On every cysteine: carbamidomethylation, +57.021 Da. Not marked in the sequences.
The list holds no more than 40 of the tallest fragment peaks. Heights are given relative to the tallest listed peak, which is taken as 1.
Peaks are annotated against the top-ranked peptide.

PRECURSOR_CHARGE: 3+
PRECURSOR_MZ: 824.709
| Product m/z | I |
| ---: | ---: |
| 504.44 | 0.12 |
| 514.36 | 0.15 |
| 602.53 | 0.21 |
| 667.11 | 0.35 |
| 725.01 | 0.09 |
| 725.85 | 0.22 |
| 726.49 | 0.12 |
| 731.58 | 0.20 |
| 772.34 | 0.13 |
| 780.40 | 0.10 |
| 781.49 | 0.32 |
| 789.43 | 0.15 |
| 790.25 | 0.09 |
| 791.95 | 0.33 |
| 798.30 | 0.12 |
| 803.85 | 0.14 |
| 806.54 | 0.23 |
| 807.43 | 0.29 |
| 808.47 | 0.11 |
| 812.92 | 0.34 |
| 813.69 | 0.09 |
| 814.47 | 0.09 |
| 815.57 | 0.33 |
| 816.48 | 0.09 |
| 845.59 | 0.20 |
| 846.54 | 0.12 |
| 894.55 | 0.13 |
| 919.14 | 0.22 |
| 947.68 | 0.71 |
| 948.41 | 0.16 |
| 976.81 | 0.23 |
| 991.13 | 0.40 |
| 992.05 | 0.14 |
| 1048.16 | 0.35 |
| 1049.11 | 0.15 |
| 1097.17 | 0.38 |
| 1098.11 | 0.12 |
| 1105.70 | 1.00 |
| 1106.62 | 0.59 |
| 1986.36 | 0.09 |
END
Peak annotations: 504.44 is y8^2+, 602.53 is y10^2+, 667.11 is y11^2+, 781.49 is y13^2+, 845.59 is y14^2+, 919.14 is y15^2+, 947.68 is y16^2+, 991.13 is y17^2+, 1048.16 is y18^2+, 1105.70 is y19^2+, 791.95 is y20^3+, 772.34 is y13-H2O^2+
First choice: VYDNSGFQNDEPVPREPM(+15.99)YAK
Match confidence: almost certain
Other candidates: none
Modified residues: oxidation on M18
Elemental formula: C108H158N28O37S
Intensity explained: 46%
Cleavages seen: 11 of 20
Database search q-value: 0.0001
From protein: Cadherin-23 (CGI_10020448, K1R965)
Measured neutral mass: 2471.105 Da
Stretches of unproven order: N9-D10, P12-V13, P14-K21

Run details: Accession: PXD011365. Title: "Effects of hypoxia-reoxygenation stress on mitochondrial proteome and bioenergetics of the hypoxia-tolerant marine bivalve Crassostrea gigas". The sample was sourced from Magallana gigas. Experimental condition: material: gill mitochondria; extract: phosphoprotein-enriched mitochondrial proteins. The digest was prepared with trypsin. Fragment m/z values are accurate only to about 0.5.